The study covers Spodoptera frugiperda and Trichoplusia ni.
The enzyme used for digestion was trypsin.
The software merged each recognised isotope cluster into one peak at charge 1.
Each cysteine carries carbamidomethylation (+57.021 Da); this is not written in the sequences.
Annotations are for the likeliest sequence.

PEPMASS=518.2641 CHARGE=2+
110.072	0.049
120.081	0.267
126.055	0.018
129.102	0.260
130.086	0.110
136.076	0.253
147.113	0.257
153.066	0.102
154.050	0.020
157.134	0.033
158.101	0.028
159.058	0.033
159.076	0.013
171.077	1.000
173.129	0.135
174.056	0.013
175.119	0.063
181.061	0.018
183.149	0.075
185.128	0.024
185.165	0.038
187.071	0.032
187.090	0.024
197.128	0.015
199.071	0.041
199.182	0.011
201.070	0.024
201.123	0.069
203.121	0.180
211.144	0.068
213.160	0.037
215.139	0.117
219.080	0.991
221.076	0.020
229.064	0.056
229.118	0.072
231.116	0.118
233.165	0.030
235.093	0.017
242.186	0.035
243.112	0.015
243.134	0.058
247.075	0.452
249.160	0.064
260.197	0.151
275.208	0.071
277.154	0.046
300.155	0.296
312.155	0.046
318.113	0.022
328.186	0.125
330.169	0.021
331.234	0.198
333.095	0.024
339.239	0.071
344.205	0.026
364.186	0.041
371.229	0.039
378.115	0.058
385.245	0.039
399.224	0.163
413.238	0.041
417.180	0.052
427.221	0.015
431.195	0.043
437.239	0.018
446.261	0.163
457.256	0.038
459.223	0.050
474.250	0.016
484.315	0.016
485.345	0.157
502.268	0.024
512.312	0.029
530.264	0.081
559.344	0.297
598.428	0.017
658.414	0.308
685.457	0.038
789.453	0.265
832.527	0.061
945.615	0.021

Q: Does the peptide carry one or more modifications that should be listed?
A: Negative.

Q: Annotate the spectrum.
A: 129.102 y1-H2O+, 130.086 y1-NH3+, 147.113 y1+, 219.080 a2+, 229.064 b2-H2O+, 242.186 y2-H2O+, 247.075 b2+, 260.197 y2+, 300.155 internal LDA, 328.186 internal VLD, 331.234 y3+, 378.115 b3+, 399.224 internal VLDA, 413.238 internal LDAL, 446.261 y4+, 559.344 y5+, 658.414 y6+, 789.453 y7+

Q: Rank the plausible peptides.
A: DMMVLDALK
Probability correct: 99%
Close rivals: none in contention

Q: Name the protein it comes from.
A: Uncharacterized protein LOC118261880 isoform X1 (LOC118261880, A0A9R0CTI2, Spodoptera frugiperda), residues 89 to 97; the same sequence is also encoded elsewhere (other genes: 1).

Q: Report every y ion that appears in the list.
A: y1, y2, y3, y4, y5, y6 and y7.

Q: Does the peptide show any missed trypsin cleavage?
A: It has none.

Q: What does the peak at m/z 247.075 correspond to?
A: Assignment for m/z 247.075: b2+, i.e. the first 2 residues (DM), charge 1+.